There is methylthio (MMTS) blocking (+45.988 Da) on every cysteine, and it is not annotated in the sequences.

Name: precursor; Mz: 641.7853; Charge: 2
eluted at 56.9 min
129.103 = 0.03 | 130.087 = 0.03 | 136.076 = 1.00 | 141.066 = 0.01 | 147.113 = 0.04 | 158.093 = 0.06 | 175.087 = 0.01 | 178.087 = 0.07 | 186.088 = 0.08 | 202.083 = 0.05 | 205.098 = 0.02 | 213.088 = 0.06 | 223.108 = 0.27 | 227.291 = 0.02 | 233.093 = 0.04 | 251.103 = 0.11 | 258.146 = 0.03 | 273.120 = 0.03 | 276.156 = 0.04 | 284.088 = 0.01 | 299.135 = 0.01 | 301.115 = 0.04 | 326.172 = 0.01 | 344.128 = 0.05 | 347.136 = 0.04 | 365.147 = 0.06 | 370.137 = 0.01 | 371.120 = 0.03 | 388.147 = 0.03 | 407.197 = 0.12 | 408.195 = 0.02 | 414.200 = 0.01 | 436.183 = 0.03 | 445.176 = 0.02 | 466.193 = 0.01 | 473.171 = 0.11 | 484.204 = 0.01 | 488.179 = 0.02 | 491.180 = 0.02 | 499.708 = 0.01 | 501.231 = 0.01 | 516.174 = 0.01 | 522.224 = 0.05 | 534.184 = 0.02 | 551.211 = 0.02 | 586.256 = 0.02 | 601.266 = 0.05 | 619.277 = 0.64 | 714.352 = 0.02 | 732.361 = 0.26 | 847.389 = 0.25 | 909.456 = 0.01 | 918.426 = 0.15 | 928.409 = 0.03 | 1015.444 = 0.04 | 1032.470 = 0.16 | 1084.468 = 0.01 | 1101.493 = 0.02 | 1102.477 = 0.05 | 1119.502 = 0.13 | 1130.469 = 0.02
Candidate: YSNADLPDMEK
Confidence in the match: confident, 99%
Modified residues: none
Formula: C54H83N13O21S
Calculated monoisotopic mass: 1281.5547 Da
Mass error: +1.0 ppm
Matched intensity: 91%
Backbone bonds with an ion: 10 of 10
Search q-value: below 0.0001
Source protein: Autophagy-related protein 8h (ATG8H, Q8S925)
Taxon: Arabidopsis thaliana
Order taken from the database: none
Peak assignments: 129.103: y1-H2O; 130.087: y1-NH3; 136.076: immonium Y; 147.113: y1; 158.093: internal-NA-CO; 186.088: internal-NA; 202.083: internal-SN; 213.088: internal-PD; 223.108: a2; 233.093: b2-H2O; 251.103: b2; 258.146: y2-H2O; 273.120: internal-SNA; 276.156: y2; 301.115: internal-NAD; 326.172: internal-DLP; 344.128: internal-PDM; 347.136: b3-H2O; 365.147: b3; 388.147: internal-SNAD; 407.197: y3; 414.200: internal-NADL; 436.183: b4; 473.171: internal-PDME; 522.224: y4; 534.184: b5-NH3; 551.211: b5; 601.266: y5-H2O; 619.277: y5; 714.352: y6-H2O; 732.361: y6; 847.389: y7; 918.426: y8; 1015.444: y9-NH3; 1032.470: y9; 1101.493: y10-H2O; 1102.477: y10-NH3; 1119.502: y10

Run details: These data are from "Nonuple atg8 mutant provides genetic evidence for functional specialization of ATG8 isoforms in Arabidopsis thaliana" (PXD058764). The biological source of the sample is Arabidopsis thaliana. Seedlings in ½ MS or nitrogen-free ½ MS overnight, 50 µM biotin 1 h; streptavidin pull-down, on-bead trypsin digestion; nanoLC C18 120 min gradient, Orbitrap Exploris 480 DDA with FAIMS (CV −45/−60/−75 V). Sample conditions: strain: Col-0; material: seedlings, 7-day-old; extract: streptavidin pull-down of biotinylated proteins, on-bead trypsin digest. Proteins were cut into peptides with trypsin. Note that the data were acquired on Orbitrap Exploris 480 with HCD fragmentation.